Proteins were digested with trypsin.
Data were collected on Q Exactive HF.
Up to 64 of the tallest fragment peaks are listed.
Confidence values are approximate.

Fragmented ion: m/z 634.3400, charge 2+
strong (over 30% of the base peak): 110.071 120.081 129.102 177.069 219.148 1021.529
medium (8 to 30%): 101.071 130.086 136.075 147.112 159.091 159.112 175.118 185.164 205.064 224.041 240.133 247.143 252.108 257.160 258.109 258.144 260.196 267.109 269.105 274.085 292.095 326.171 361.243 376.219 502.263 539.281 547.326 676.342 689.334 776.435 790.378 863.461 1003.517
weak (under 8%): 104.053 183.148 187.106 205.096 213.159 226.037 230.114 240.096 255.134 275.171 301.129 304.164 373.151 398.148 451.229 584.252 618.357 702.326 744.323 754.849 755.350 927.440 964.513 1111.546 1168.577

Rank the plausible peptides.
VFGTSGTAWTIK 99%

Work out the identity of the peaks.
immonium F at 120.081, a2 at 219.148, y10 at 1021.529, y1-H2O at 129.102, y1 at 147.112, y1-NH3 at 130.086, y8 at 863.461, b2 at 247.143, y7 at 776.435, y4 at 547.326, immonium W at 159.091, y3 at 361.243, y10-H2O at 1003.517, y10-H2O++ at 502.263, y2 at 260.196, internal FG at 205.096, y9 at 964.513, b3 at 304.164, internal GTA at 230.114, y5 at 618.357

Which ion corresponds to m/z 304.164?
The ion observed at m/z 304.164 is b3. It represents the first 3 residues (VFG), charge 1+.